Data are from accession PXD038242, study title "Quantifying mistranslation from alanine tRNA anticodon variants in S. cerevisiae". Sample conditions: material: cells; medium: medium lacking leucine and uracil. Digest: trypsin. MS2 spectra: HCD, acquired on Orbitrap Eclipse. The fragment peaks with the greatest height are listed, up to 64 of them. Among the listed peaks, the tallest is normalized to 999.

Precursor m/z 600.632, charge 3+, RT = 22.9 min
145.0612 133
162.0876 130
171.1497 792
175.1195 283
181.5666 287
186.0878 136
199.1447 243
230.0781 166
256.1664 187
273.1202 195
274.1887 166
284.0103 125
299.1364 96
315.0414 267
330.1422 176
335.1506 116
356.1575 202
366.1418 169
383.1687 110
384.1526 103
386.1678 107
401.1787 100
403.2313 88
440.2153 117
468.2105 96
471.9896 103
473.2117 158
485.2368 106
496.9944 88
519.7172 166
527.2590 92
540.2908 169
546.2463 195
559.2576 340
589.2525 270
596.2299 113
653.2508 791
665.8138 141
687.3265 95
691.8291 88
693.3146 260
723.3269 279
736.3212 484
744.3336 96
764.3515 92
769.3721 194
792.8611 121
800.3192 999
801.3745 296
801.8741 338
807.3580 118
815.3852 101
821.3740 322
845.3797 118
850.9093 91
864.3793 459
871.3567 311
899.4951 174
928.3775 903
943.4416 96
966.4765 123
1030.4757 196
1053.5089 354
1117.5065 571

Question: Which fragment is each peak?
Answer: y1 +R at 175.1195, y2 +V at 274.1887, y3 +E at 403.2313, y4 +H at 540.2908, y5 +M(ox) at 687.3265, y6 +Q at 815.3852, y7 +Q at 943.4416, y8 +S at 1030.4757, y9 +S at 1117.5065, y9^2 at 559.2576, y11^2 +NV at 665.8138, y12^2 +D at 723.3269, y14^2 +GV at 801.3745, y15^2 +V at 850.9093, b2 +VV at 199.1447, b3 +G at 256.1664, y8-64 at 966.4765, y9-64 at 1053.5089, y9-64^2 at 527.2590, y13-17^2 at 764.3515, y14-64^2 at 769.3721, y14-17^2 at 792.8611, a2 at 171.1497, internal GVDN at 386.1678, y14^2 isotope at 801.8741

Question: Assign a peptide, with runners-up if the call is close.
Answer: VVGVDNVSSQQM(ox)HEVR [near certain, 99%]

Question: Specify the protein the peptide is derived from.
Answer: Large ribosomal subunit protein uL10 (RPP0, P05317), residues 27 to 42.